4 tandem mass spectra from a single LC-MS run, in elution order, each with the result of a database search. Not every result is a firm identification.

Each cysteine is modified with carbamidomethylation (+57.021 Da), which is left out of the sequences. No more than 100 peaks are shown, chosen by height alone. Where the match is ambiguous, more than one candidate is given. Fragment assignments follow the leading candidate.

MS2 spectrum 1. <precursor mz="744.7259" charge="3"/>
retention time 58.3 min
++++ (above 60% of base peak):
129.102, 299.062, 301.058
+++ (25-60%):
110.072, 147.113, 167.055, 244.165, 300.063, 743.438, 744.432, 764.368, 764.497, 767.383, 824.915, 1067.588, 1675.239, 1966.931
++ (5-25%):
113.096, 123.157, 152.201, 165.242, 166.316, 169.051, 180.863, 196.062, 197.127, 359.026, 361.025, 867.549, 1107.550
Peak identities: 110.072 immonium H | 129.102 y1-18 | 147.113 y1 | 244.165 y2 | 767.383 y16-17^2 | 824.915 b17^2 | 1067.588 y11
Putative peptide: KNEVLPSTHGTPASASALPEPK picked at isotope +1 (0.60)

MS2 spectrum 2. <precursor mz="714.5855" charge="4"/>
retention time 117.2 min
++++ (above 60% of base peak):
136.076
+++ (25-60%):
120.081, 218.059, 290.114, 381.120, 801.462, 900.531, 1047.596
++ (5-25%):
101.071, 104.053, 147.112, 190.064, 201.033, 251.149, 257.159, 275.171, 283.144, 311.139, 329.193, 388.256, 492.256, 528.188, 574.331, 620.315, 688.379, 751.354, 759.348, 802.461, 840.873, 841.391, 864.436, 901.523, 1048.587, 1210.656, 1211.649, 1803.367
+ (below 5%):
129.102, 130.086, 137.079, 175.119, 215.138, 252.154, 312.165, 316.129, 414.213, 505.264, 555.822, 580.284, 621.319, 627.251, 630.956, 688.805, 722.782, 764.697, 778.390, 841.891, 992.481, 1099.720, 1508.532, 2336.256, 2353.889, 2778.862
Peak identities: 101.071 immonium Q | 104.053 immonium M | 120.081 immonium F | 136.076 immonium Y | 137.079 immonium Y M+1 | 175.119 y1 | 251.149 b2 | 252.154 b2 M+1 | 312.165 y3-17 | 329.193 y3 | 492.256 y4 | 505.264 internal DLYL | 528.188 internal HCET | 620.315 y5 | 621.319 y5 M+1 | 751.354 y6 | 759.348 b12^2 | 840.873 b13^2 | 864.436 y7
Putative peptide: IHCETDEKDLYLYYFLMQYPGR picked at isotope +1 (0.90)
Modifications: only the fixed ones

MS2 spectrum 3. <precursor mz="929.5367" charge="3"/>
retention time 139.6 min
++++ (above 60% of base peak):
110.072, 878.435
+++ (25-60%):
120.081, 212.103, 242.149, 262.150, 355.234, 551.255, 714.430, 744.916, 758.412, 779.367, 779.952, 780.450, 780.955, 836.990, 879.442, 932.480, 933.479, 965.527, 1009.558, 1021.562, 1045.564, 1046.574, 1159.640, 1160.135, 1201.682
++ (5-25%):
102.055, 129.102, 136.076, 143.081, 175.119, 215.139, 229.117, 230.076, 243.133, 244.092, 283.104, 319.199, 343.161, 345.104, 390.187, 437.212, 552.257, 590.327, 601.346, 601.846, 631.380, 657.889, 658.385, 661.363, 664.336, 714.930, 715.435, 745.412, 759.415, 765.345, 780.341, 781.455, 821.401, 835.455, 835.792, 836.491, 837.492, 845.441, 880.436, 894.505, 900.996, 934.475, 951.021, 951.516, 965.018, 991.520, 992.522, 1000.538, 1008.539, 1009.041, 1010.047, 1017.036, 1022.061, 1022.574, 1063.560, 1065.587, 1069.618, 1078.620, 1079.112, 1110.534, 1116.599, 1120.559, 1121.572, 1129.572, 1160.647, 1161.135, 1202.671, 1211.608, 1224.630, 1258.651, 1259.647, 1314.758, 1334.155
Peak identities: 120.081 immonium F | 129.102 y1-18 | 136.076 immonium Y | 143.081 b2 | 242.149 b3 | 319.199 y3 | 355.234 b4 | 631.380 b6 | 744.916 y13^2 | 745.412 y13^2 M+1 | 835.455 y15-17^2 | 900.996 y16^2 | 965.018 y17^2 | 965.527 y17^2 M+1 | 1021.562 y18^2 | 1022.061 y18^2 M+1 | 1069.618 y19-17^2 | 1159.640 y20^2 | 1160.135 y20^2 M+1 | 1160.647 y20^2 M+2
Putative peptide: AAVLLYLLQNVVRPQDQTVVFVATK picked at isotope +1 (0.99)
Modifications: none

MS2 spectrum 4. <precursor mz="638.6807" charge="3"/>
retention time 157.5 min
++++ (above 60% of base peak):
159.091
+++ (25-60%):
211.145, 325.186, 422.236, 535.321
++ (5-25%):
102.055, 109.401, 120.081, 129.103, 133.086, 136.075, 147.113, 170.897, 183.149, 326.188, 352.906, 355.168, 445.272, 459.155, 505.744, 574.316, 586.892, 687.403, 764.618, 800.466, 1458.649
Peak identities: 102.055 immonium E | 129.103 y1-18 | 136.075 immonium Y | 147.113 y1 | 159.091 immonium W | 183.149 a2 | 211.145 b2 | 325.186 b3 | 326.188 b3 M+1 | 422.236 b4 | 445.272 y4 | 535.321 b5 | 574.316 y5 | 687.403 y6
Putative peptide: [Delta:H(2)C(2)]-LANPLYTEWILEAVQK (0.90)
Modifications: an acetaldehyde adduct on the N-terminus

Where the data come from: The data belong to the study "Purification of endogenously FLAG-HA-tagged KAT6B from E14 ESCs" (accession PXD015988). This sample is of Mus musculus origin. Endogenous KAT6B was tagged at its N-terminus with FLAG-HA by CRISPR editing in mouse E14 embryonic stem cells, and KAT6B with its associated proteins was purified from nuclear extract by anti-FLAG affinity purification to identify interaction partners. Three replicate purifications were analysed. Digested with trypsin. Instrument: Orbitrap Fusion Lumos (fragmentation by HCD).